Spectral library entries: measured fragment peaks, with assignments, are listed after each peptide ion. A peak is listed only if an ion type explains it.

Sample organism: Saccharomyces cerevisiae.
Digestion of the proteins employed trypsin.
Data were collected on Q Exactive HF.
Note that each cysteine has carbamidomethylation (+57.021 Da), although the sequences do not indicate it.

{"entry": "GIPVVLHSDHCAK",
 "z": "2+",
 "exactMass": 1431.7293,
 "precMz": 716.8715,
 "peak_list": [[110.072, 100, "Imm-H"], [129.102, 64, "y1-H2O"], [143.118, 78, "a2"], [147.113, 36, "y1"], [218.150, 10, "y2"], [268.165, 11, "b3"], [296.196, 85, "int PVV"], [340.126, 9, "int HSD"], [367.234, 12, "b4"], [378.181, 31, "y3"], [427.681, 17, "y7 2+"], [466.303, 9, "b5"], [497.232, 9, "y4-H2O"], [515.238, 62, "y4"], [524.756, 9, "y9-H2O 2+"], [546.339, 11, "int PVVLH"], [630.267, 12, "y5"], [631.820, 15, "y11 2+"], [836.346, 16, "y7-H2O"], [854.357, 92, "y7"], [949.434, 12, "y8-H2O"], [967.444, 33, "y8"], [1066.510, 30, "y9"], [1262.643, 11, "y11"]]}
How sure: 0.99

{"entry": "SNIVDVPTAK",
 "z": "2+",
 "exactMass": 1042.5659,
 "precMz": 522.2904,
 "peak_list": [[74.061, 3, "Imm-T"], [84.081, 12, "Imm-K-NH3"], [86.097, 100, "Imm-L/I"], [129.102, 21, "y1-H2O"], [147.113, 11, "y1"], [174.087, 3, "a2"], [202.082, 57, "b2"], [218.150, 12, "y2"], [252.135, 8, "int PTA-H2O"], [270.144, 22, "int PTA"], [315.166, 3, "b3"], [319.198, 7, "y3"], [369.213, 5, "int VPTA"], [398.239, 11, "y4-H2O"], [416.250, 39, "y4"], [515.319, 8, "y5"], [630.346, 8, "y6"], [729.413, 5, "y7"]]}
How sure: 0.99

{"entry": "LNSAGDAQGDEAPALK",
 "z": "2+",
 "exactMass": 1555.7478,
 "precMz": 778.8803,
 "peak_list": [[129.102, 26, "y1-H2O"], [141.102, 10, "int AP-CO"], [147.113, 17, "y1"], [159.076, 10, "int SA"], [169.097, 32, "int AP"], [174.087, 5, "int NS-CO"], [200.139, 10, "a2"], [202.082, 12, "int NS"], [211.108, 19, "b2-NH3"], [216.098, 6, "int SAG"], [228.134, 47, "b2"], [244.093, 11, "int AGD"], [260.197, 24, "y2"], [282.181, 22, "int PAL"], [297.155, 23, "b3-H2O"], [301.113, 3, "int QGD"], [315.165, 14, "b3"], [331.125, 7, "int SAGD"], [368.193, 4, "b4-H2O"], [369.176, 5, "b4-NH3"], [372.151, 4, "int GDAQ"], [410.276, 4, "y4-H2O"], [428.287, 100, "y4"], [499.324, 20, "y5"], [610.354, 4, "y6-H2O"], [628.366, 14, "y6"], [743.392, 4, "y7"], [800.415, 28, "y8"], [910.461, 2, "y9-H2O"], [911.447, 9, "y9-NH3"], [928.469, 5, "y9"], [999.508, 13, "y10"], [1114.540, 3, "y11"], [1171.560, 10, "y12"], [1242.591, 5, "y13"]]}
How sure: 0.99

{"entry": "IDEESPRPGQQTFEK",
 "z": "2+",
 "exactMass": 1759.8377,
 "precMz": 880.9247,
 "peak_list": [[129.102, 71, "y1-H2O"], [130.086, 82, "y1-NH3"], [147.113, 60, "y1"], [201.124, 36, "a2"], [221.128, 15, "int TF-CO"], [229.118, 92, "b2"], [245.077, 44, "int DE"], [249.124, 27, "int TF"], [254.162, 10, "int PR"], [258.145, 100, "y2-H2O"], [276.155, 57, "y2"], [283.140, 14, "int PGQ"], [346.123, 10, "int EES"], [358.160, 40, "b3"], [374.119, 13, "int DEE"], [411.198, 11, "int PGQQ"], [423.223, 32, "y3"], [524.269, 12, "y4"], [637.828, 10, "y11 2+"], [664.352, 11, "int PRPGQQ"], [758.360, 8, "y13-NH3 2+"], [766.868, 30, "y13 2+"], [799.391, 12, "a7"], [827.389, 43, "b7"], [934.460, 46, "y8"], [981.471, 23, "b9"], [1081.532, 9, "a10"], [1109.522, 24, "b10"], [1110.524, 27, "b10 iso1"], [1170.585, 27, "y10-NH3"], [1187.619, 57, "y10"], [1209.585, 23, "a11"], [1237.585, 29, "b11"], [1274.641, 35, "y11"], [1310.633, 41, "a12"], [1320.619, 8, "b12-H2O"], [1338.629, 14, "b12"], [1403.690, 10, "y12"], [1586.741, 31, "a14"], [1614.730, 15, "b14"]]}
How sure: 0.99

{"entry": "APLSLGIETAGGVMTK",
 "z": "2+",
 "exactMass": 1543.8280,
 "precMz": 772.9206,
 "peak_list": [[129.102, 27, "y1-H2O"], [141.102, 69, "a2"], [147.113, 22, "y1"], [169.097, 100, "b2"], [186.087, 11, "int AGG"], [248.160, 31, "y2"], [258.144, 14, "int SLG"], [264.170, 24, "b3-H2O"], [280.165, 39, "int PLS-H2O"], [298.176, 49, "int PLS"], [341.218, 10, "a4"], [351.202, 43, "b4-H2O"], [369.213, 25, "b4"], [379.200, 43, "y3"], [413.238, 7, "int LGIE"], [468.282, 8, "int PLSLG"], [478.269, 10, "y4"], [535.291, 19, "y5"], [592.312, 44, "y6"], [663.349, 22, "y7"], [764.397, 27, "y8"], [875.425, 9, "y9-H2O"], [893.439, 30, "y9"], [1063.544, 40, "y11"], [1176.633, 11, "y12"], [1263.659, 14, "y13"]]}
How sure: 0.99

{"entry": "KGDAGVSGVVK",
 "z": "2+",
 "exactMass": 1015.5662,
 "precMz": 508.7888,
 "peak_list": [[72.081, 44, "Imm-V"], [84.081, 100, "Imm-K-NH3"], [129.102, 61, "y1-H2O"], [147.113, 33, "y1"], [186.124, 2, "b2"], [228.171, 3, "y2-H2O"], [244.129, 12, "int GVS"], [246.181, 13, "y2"], [283.140, 2, "b3-H2O"], [301.151, 8, "b3"], [343.199, 2, "int VSGV"], [354.178, 2, "b4-H2O"], [372.187, 4, "b4"], [429.210, 2, "b5"], [489.305, 3, "y5"], [500.281, 2, "precursor-NH3 2+"], [528.277, 3, "b6"], [672.332, 11, "b8"], [743.402, 7, "a9"], [771.395, 3, "b9"], [888.479, 2, "y10"]]}
How sure: 0.99